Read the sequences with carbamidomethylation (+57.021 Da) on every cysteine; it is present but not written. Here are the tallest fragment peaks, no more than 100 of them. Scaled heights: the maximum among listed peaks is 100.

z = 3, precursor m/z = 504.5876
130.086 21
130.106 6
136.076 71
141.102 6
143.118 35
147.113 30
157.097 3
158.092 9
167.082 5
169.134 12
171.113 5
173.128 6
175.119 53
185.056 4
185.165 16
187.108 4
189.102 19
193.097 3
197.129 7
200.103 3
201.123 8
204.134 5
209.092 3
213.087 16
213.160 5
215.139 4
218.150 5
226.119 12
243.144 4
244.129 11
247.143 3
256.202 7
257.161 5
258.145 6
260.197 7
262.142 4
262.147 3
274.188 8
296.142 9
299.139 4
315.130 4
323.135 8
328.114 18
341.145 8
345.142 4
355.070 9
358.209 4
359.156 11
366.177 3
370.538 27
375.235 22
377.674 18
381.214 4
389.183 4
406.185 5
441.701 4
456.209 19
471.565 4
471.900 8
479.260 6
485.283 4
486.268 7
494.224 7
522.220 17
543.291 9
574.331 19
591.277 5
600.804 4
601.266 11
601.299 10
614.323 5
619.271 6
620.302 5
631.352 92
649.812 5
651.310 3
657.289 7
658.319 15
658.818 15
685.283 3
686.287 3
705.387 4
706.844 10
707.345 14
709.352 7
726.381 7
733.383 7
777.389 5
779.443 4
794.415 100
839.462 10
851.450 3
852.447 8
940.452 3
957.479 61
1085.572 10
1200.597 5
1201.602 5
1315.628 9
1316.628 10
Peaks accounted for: y1 +R 175.119, y2 +V 274.188, y3 +T 375.235, y5 +AQ 574.331, y6 +G 631.352, y7 +Y 794.415, y8 +Y 957.479, y9 +K 1085.572, y9(2+) 543.291, y10 +D 1200.597, y10(2+) 600.804, y11 +N(deam) 1315.628, y11(2+) 658.319, y12(2+) +P 706.844, y12(3+) 471.565, b2 +VP 197.129, y1-17 158.092, y2-17 257.161, y3-17 358.209, y4-18 485.283, y4-17 486.268, y4-18(2+) 243.144, y6-17 614.323, y7-17 777.389, y8-17 940.452, a2 169.134, int. TV-28 173.128, int. AQ 200.103, int. TV 201.123, int. PN(deam) 213.087, int. DK 244.129, int. PN(deam)D 328.114, int. N(deam)DK 359.156, int. PN(deam)DK 456.209, int. N(deam)DKY 522.220, int. PN(deam)DKY 619.271, imm Y 136.076, y11(2+)+i 658.818, y12(2+)+i 707.345, y10+i 1201.602, y11+i 1316.628
Suggested sequence: VPN(deam)DKYYGAQTVR
Estimated confidence: very strong, 99%
Other possibilities: none
Modifications: deamidation on N3; Formula: C67H102N18O22; Theoretical neutral mass: 1510.7416 Da; Explained intensity: 61%; Bond coverage: 11 of 12; Species: Homo sapiens; Order taken from the database: A9-Q10

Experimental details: Source organism: Homo sapiens. Sample details: clinical group: histologically normal; time: fetal; material: heart; extract: SDS-PAGE gel protein fractionation; method: gel fractionation, LTQ Orbitrap Velos; fraction: 16. Proteolysis: trypsin. Frag. method: HCD.